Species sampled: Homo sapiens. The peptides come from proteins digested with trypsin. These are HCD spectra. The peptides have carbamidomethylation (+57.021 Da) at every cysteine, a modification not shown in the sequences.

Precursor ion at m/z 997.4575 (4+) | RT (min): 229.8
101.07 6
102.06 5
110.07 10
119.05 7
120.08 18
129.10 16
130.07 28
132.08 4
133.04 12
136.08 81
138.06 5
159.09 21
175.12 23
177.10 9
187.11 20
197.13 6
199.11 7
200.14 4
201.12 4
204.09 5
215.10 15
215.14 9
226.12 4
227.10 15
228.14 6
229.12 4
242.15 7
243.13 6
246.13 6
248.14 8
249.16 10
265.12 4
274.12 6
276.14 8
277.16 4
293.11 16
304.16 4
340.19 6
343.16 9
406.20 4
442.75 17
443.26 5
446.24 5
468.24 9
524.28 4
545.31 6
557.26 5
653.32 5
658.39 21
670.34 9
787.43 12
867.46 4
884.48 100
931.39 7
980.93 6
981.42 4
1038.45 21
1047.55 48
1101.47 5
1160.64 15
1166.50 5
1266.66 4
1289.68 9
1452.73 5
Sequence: DVLDNLFEKTHCDCNVDWCLYEIYPELQIER
Reliability: 0.99
Close rivals: none found
Elemental formula: C175H260N44O57S3; Calculated mass: 3985.7961 Da; Error: +1.2 ppm; Protein match: Amyloid beta A4 precursor protein-binding family B member 1-interacting protein (APBB1IP, Q7Z5R6); Location: 202-232
What each peak is: 175.12: y1 | 304.16: y2 | 545.31: y4 | 658.39: y5 | 787.43: y6 | 884.48: y7 | 442.75: y7++ | 1047.55: y8 | 524.28: y8++ | 1160.64: y9 | 1289.68: y10 | 1452.73: y11 | 215.10: b2 | 557.26: b5 | 670.34: b6 | 931.39: b15++ | 980.93: b16++ | 1038.45: b17++ | 867.46: y7-NH3 | 653.32: b6-NH3 | 187.11: a2 | 199.11: internal PE-CO | 200.14: internal NL-CO | 201.12: internal LD-CO | 215.14: internal EI-CO | 227.10: internal PE | 228.14: internal NL | 229.12: internal LD | 242.15: internal LQ | 243.13: internal EI | 246.13: internal CL-CO | 249.16: internal LY-CO | 265.12: internal YE-CO | 274.12: internal CL | 277.16: internal LY | 293.11: internal YE | 340.19: internal PEL | 343.16: internal LDN | 406.20: internal LYE | 468.24: internal PELQ | 101.07: imm(Q) | 102.06: imm(E) | 110.07: imm(H) | 120.08: imm(F) | 133.04: imm(C(cam)) | 136.08: imm(Y) | 159.09: imm(W)